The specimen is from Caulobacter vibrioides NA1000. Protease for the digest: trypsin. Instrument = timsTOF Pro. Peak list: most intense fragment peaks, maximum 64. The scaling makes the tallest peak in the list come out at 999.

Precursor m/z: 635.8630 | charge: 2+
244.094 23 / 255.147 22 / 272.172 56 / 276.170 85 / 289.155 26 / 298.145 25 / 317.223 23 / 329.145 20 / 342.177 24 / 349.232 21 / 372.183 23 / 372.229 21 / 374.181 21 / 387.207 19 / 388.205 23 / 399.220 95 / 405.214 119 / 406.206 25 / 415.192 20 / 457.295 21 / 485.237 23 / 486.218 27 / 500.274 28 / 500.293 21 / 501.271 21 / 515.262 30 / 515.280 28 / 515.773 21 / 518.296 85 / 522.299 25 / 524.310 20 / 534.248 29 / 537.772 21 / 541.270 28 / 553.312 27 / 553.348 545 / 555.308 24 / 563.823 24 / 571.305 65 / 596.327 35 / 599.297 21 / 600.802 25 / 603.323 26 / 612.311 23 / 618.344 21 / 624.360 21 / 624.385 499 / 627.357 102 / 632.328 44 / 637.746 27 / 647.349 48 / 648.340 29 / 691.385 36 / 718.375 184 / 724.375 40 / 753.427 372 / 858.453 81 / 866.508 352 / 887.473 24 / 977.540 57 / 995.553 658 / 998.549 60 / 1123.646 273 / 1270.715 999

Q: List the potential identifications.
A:
1. FKELEAPALPR | 0.99

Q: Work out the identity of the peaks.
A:
- p, 1270.715
- y9, 995.553
- y5, 553.348
- y6, 624.385
- y7, 753.427
- y8, 866.508
- y10, 1123.646
- b6, 718.375
- b3, 405.214
- b4, 518.296
- b2, 276.170
- y9-H2O, 977.540
- y2, 272.172
- b9^2, 500.274
- y2-NH3, 255.147
- b4-H2O, 500.293
- b4-NH3, 501.271
- b3-H2O, 387.207

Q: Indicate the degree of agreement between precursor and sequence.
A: +2.6 ppm, based on a calculated m/z of 635.8613.

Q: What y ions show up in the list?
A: y2, y5, y6, y7, y8, y9 and y10.